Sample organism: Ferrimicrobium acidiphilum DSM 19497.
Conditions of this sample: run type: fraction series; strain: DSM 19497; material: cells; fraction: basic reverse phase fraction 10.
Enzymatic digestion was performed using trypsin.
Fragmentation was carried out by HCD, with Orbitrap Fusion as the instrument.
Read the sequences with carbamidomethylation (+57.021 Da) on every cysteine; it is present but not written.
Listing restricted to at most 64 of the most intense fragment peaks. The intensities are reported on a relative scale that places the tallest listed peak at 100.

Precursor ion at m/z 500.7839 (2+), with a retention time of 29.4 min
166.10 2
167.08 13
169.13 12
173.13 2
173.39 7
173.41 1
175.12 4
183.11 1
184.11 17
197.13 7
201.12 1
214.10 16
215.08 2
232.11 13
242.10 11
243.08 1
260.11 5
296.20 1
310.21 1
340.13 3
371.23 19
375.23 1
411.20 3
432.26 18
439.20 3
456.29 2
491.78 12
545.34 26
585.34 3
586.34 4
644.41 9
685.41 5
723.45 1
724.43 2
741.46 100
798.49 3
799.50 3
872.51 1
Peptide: QMPVLGSIR - firm
Modifications: none
Monoisotopic mass: 999.5535 Da
Explained intensity: 76%
Bonds covered: 7 of 8
Taxon: Ferrimicrobium acidiphilum
Neutral mass: 999.553 Da
What each peak is: y7 at 741.46 | y5 at 545.34 | y7²⁺ at 371.23 | y4 at 432.26 | a2 at 232.11 | PV-CO internal at 169.13 | precursor-H2O²⁺ at 491.78 | b2-H2O at 242.10 | y6 at 644.41 | PV internal at 197.13 | b2 at 260.11 | y1 at 175.12 | b4-NH3 at 439.20 | b3-NH3 at 340.13 | y7-NH3 at 724.43 | SI-CO internal at 173.13 | PVL internal at 310.21 | y7-H2O at 723.45 | SI internal at 201.12 | y8 at 872.51 | b2-NH3 at 243.08 | SI-H2O internal at 183.11 | y3 at 375.23